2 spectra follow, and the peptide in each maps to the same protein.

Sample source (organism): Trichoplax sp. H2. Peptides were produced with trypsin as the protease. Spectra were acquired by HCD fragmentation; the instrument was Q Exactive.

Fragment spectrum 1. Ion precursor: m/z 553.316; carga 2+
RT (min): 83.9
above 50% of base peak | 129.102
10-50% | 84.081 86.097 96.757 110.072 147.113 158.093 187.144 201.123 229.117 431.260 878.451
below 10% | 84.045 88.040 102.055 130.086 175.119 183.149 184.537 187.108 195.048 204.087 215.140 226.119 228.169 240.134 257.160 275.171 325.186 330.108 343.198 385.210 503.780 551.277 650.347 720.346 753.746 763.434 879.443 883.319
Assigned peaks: 129.102 y1-H2O, 86.097 imm L/I, 84.081 imm K-NH3, 147.113 y1, 878.451 y7, 130.086 y1-NH3, 84.045 imm E-H2O, 503.780 y8 2+, 228.169 b2, 650.347 y5, 763.434 y6, 551.277 y4, 257.160 y2-H2O, 275.171 y2, 343.198 b3, 102.055 imm E, 325.186 b3-H2O, 88.040 imm D
First choice: VKDLVFEQK (99%)

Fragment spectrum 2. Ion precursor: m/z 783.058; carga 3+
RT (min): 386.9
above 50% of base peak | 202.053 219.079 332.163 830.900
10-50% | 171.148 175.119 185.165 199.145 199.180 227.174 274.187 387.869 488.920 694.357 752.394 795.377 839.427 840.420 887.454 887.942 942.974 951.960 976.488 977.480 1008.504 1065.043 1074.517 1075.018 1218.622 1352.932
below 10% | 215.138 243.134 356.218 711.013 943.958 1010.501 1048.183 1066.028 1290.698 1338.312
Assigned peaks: 219.079 b2, 332.163 b3, 830.900 y14 2+, 951.960 y16 2+, 976.488 y8, 795.377 y13 2+, 1065.043 y18 2+, 274.187 y2, 1008.504 y17 2+, 175.119 y1, 839.427 y7, 199.180 int LL-CO, 1218.622 y10, 227.174 int LL, 752.394 y6, 356.218 int LLE, 215.138 int LE-CO, 243.134 int LE
First choice: AM[+15.9949]LLEIANEQELHSFTTEVR (99%)

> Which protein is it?
K Homology domain-containing protein (TRIADDRAFT_26766, B3S083, Trichoplax adhaerens).

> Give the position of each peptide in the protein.
VKDLVFEQK (484-492), AMLLEIANEQELHSFTTEVR (689-708).

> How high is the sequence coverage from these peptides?
2% of the protein: 29 of 1244 residues.